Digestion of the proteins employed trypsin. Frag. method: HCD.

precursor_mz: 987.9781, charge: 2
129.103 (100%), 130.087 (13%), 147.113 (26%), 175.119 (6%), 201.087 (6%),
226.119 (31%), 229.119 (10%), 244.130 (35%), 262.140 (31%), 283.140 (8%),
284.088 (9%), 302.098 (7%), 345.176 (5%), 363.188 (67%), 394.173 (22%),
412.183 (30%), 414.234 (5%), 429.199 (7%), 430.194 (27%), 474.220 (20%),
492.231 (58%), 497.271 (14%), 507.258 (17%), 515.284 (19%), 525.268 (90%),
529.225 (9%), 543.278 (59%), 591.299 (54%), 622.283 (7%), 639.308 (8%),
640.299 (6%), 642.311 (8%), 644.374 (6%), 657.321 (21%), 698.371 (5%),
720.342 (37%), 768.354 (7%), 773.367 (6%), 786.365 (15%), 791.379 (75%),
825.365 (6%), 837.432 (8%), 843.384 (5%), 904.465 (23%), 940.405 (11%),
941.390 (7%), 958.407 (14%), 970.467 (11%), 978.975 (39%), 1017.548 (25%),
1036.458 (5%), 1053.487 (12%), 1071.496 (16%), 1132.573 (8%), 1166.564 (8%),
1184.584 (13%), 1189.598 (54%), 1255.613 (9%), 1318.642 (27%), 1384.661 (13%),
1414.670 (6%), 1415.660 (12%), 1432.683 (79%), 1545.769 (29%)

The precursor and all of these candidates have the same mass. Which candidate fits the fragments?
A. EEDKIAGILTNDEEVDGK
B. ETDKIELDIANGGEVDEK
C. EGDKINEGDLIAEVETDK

Option: C; peptide: EGDKINEGDLIAEVETDK. How many b and y ions match? 1 for A, 2 for B and 26 for C.

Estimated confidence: secure
Explained peaks:
y1 +K	147.113
y2 +D	262.140
y3 +T	363.188
y4 +E	492.231
y5 +V	591.299
y6 +E	720.342
y7 +A	791.379
y8 +I	904.465
y9 +L	1017.548
y10 +D	1132.573
y11 +G	1189.598
y12 +E	1318.642
y13 +N	1432.683
y14 +I	1545.769
y15 2+ +K	837.432
b3 +EGD	302.098
b4 +K	430.194
b5 +I	543.278
b6 +N	657.321
b7 +E	786.365
b8 +G	843.384
b9 +D	958.407
b10 +L	1071.496
b11 +I	1184.584
b12 +A	1255.613
b13 +E	1384.661
y1-H2O	129.103
y1-NH3	130.087
y2-H2O	244.130
y3-H2O	345.176
y4-H2O	474.220
y7-H2O	773.367
y13-H2O	1414.670
y13-NH3	1415.660
b3-H2O	284.088
b4-H2O	412.183
b5-H2O	525.268
b6-H2O	639.308
b6-NH3	640.299
b7-H2O	768.354
b9-H2O	940.405
b9-NH3	941.390
b10-H2O	1053.487
b11-H2O	1166.564
a5	515.284
precursor-H2O 2+	978.975
internal AE	201.087
internal DL	229.119
internal GDKI	414.234
internal AEVE	429.199